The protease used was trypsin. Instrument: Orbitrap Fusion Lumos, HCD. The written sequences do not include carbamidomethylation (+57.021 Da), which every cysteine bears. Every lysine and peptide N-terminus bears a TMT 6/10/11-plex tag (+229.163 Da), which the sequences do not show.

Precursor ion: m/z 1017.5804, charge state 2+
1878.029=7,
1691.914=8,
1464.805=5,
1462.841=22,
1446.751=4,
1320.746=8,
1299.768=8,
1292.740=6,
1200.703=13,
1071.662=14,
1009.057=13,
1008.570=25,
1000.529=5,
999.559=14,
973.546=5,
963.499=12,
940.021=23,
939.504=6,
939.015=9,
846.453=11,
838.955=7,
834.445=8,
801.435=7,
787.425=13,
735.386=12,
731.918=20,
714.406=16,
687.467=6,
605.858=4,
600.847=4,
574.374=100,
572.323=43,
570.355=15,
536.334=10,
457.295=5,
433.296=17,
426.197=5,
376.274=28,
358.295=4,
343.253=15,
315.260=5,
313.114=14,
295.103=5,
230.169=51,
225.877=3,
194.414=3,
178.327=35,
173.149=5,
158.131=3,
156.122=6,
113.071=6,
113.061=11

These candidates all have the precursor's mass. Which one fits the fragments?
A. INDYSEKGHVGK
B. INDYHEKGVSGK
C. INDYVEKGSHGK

Chosen: C (INDYVEKGSHGK). The b and y ions that match come to 12 for A, 12 for B and 21 for C.

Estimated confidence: secure
What each peak is: 230.17 (tag ion) | 572.32 (b3) | 376.27 (y1) | 1008.57 (prec-H2O 2+) | 1462.84 (y9) | 731.92 (y9 2+) | 433.30 (y2) | 714.41 (y5) | 570.36 (y3) | 343.25 (b1) | 1071.66 (y6) | 1009.06 (prec-NH3 2+) | 1200.70 (y7) | 963.50 (b6) | 735.39 (b4) | 846.45 (y11 2+) | 536.33 (y6 2+) | 1320.75 (b7) | 1691.91 (y11) | 1299.77 (y8) | 834.45 (b5) | 801.44 (b10 2+) | 457.30 (b2) | 1464.81 (b9) | 315.26 (a1)